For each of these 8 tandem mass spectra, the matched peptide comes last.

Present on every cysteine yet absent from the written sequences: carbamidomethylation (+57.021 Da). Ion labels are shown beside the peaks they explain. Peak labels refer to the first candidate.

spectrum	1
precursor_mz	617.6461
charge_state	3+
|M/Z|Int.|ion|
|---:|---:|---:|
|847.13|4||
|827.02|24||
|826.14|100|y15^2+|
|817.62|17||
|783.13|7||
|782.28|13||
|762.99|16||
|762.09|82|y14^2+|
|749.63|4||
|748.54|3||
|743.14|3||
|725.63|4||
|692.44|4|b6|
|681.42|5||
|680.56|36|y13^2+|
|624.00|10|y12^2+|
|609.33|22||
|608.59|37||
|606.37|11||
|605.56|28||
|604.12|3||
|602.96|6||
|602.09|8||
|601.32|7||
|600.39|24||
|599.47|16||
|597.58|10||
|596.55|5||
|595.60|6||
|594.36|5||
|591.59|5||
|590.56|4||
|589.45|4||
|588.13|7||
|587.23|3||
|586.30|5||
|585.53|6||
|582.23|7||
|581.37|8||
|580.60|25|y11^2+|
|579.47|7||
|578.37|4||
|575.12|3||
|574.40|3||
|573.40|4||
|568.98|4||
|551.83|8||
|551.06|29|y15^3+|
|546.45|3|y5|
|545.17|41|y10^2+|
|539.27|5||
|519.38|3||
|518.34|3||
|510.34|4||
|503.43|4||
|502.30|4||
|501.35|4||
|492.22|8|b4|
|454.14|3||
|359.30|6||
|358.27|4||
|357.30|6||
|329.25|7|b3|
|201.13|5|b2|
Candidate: AEQYLSANNINSSSKPK
How sure: fairly high
Molecular formula: C78H127N23O29
Theoretical neutral mass: 1849.9170 Da

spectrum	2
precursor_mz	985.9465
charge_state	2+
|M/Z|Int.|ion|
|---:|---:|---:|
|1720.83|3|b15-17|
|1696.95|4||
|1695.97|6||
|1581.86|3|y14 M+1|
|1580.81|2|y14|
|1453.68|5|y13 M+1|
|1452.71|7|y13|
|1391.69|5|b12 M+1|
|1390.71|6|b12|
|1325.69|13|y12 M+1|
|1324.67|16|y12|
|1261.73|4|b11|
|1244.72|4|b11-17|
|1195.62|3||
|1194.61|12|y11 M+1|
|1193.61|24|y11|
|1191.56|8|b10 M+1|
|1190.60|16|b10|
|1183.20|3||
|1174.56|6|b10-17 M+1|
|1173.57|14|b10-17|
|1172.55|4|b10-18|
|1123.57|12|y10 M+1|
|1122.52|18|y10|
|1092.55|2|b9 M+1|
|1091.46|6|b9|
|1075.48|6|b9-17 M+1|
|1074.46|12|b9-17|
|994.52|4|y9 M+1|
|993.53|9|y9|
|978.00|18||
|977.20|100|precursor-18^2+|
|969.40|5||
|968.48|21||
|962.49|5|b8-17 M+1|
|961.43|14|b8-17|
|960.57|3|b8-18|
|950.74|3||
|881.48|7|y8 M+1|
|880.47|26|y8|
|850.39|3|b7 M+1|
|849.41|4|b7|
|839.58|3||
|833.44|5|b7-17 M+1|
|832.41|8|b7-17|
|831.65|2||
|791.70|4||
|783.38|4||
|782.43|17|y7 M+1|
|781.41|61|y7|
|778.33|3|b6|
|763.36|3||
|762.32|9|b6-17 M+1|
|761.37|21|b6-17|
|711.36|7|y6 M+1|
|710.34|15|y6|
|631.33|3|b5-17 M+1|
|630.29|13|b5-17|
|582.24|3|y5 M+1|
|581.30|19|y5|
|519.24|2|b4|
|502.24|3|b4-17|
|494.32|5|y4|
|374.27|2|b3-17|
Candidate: QFDQQMAELVAESMESK
How sure: high
Molecular formula: C82H131N21O31S2
Theoretical neutral mass: 1969.8761 Da

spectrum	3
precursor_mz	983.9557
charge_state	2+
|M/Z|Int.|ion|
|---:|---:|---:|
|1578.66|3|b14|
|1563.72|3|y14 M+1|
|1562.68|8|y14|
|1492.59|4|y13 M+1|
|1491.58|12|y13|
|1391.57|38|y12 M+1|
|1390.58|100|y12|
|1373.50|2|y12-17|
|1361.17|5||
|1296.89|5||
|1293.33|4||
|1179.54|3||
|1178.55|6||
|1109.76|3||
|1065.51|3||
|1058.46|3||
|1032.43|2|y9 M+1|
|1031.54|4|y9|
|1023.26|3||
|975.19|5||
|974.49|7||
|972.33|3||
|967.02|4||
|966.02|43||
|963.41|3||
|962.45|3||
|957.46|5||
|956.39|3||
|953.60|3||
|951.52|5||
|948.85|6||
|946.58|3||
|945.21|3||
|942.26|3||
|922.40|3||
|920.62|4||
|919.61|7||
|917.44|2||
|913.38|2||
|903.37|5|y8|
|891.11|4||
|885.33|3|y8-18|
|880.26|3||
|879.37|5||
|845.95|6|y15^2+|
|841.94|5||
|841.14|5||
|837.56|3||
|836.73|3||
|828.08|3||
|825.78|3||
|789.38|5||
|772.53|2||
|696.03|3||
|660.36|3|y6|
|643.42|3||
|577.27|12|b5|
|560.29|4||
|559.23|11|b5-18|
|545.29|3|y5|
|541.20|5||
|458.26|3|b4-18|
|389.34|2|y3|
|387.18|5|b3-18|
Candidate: EFQATPDFQNEDGVELK
How sure: high
Molecular formula: C86H127N21O32
Theoretical neutral mass: 1965.8956 Da

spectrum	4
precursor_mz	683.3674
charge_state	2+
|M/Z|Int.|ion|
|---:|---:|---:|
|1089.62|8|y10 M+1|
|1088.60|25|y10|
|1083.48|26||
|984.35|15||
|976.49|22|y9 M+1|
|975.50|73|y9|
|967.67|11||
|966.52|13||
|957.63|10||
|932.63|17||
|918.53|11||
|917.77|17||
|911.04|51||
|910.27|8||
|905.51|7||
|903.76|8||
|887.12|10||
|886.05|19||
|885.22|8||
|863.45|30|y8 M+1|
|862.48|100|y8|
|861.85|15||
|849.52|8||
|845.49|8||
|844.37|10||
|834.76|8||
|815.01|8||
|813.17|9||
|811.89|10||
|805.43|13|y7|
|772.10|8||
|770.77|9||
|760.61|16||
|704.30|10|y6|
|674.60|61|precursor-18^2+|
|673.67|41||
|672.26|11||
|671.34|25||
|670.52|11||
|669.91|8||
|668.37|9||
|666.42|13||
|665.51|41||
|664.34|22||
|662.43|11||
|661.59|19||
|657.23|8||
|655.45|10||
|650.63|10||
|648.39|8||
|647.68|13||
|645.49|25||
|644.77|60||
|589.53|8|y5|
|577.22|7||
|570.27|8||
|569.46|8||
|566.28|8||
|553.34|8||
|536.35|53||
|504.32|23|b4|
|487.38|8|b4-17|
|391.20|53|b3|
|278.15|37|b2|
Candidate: YNIIGTDTLIDK
How sure: high
Molecular formula: C61H100N14O21
Theoretical neutral mass: 1364.7187 Da

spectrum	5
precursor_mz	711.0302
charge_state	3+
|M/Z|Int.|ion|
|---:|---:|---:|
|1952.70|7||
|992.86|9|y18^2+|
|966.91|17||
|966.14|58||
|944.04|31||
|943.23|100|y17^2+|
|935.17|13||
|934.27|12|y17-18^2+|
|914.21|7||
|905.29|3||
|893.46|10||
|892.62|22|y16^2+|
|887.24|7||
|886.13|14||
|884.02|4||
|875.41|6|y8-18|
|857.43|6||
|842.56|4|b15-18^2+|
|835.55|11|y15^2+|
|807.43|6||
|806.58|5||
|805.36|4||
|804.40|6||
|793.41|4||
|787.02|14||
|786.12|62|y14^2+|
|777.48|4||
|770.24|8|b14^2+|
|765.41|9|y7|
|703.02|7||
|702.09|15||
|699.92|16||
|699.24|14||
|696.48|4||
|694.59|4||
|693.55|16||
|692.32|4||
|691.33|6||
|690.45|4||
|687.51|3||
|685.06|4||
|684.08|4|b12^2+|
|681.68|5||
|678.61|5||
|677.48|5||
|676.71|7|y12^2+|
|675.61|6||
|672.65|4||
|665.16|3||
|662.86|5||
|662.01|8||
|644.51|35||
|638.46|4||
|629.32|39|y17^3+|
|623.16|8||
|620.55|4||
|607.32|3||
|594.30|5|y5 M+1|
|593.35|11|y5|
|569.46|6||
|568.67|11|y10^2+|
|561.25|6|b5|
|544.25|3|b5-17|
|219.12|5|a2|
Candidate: FVTNVFATDKDKGDYGVVR
How sure: high
Molecular formula: C96H147N25O30
Theoretical neutral mass: 2130.0746 Da

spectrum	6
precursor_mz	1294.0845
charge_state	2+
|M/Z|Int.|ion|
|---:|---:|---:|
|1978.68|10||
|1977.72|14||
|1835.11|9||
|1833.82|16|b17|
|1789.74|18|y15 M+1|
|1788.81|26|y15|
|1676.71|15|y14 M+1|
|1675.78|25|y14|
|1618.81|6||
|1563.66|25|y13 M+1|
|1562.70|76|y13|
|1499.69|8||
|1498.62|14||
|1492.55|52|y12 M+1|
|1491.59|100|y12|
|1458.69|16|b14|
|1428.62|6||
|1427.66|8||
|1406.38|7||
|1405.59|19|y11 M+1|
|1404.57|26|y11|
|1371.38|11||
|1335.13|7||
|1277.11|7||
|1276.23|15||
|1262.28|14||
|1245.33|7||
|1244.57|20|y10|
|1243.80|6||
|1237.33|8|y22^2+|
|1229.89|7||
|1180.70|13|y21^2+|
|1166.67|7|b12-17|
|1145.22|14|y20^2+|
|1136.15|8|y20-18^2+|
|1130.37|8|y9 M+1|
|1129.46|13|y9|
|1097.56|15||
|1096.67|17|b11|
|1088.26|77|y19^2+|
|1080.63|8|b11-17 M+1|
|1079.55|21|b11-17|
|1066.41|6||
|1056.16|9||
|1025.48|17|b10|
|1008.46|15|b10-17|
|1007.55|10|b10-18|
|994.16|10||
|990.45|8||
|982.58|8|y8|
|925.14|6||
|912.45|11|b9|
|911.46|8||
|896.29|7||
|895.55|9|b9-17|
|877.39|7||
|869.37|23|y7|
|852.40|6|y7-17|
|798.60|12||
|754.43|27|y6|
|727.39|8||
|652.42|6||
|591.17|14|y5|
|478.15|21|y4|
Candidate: NIANPTGMLLASCDM(ox)LDYIGCNK
How sure: high
Molecular formula: C107H175N29O37S4
Theoretical neutral mass: 2586.1587 Da

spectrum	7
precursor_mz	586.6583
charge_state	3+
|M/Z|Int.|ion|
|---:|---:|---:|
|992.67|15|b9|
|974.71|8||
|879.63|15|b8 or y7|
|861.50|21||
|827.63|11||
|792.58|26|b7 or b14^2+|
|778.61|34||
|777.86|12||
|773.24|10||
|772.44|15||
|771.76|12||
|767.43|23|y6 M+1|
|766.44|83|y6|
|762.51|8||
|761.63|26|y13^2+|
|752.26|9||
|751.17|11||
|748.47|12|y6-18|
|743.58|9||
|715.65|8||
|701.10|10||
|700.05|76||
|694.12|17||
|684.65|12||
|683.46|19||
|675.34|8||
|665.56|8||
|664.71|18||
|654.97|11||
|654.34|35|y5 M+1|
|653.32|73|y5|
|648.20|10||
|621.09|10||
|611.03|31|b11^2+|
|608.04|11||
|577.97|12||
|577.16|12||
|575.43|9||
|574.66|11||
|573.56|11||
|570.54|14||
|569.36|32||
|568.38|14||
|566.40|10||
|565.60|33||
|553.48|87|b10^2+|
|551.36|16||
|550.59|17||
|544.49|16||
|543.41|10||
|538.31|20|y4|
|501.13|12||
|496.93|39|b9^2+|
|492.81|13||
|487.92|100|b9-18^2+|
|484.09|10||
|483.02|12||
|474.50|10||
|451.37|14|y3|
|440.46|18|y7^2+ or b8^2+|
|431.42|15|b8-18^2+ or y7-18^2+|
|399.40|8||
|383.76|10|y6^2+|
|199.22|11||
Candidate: VHPVVLFSIIDSFER
How sure: high
Molecular formula: C83H128N20O22
Theoretical neutral mass: 1756.9512 Da

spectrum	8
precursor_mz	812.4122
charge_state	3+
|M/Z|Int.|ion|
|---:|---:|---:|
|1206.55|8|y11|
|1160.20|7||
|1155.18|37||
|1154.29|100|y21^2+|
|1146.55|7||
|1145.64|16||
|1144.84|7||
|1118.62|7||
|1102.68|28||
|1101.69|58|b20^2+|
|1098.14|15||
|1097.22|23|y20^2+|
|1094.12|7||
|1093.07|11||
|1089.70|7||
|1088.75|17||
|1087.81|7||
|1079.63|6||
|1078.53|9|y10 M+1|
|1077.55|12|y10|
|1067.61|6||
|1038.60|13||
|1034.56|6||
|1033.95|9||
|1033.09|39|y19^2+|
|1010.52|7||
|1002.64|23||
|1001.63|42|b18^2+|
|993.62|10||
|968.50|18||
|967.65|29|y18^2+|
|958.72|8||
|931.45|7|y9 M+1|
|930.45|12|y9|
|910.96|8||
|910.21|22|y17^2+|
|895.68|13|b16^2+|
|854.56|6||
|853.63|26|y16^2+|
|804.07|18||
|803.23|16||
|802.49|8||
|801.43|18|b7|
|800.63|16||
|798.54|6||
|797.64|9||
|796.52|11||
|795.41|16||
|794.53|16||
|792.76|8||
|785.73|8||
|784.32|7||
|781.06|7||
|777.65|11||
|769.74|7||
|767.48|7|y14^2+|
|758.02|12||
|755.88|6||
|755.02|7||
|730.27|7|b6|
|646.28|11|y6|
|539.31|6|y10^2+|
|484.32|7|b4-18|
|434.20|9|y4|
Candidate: KNQMDIATTLLEFGARPDAESK
How sure: high
Molecular formula: C104H171N29O36S
Theoretical neutral mass: 2434.2162 Da
Protein: Ankyrin-2 (CGI_10019530, K1Q086)

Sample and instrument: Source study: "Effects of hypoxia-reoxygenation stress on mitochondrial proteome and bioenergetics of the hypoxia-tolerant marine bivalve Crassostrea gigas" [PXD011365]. Organism: Magallana gigas. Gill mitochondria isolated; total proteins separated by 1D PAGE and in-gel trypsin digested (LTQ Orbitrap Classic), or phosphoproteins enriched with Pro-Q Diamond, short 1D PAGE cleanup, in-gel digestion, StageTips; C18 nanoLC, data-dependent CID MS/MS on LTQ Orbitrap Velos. The sample: material: gill mitochondria; extract: phosphoprotein-enriched mitochondrial proteins. Peptides were produced with trypsin as the protease. Low-resolution MS/MS; allow 0.5 m/z on fragment masses.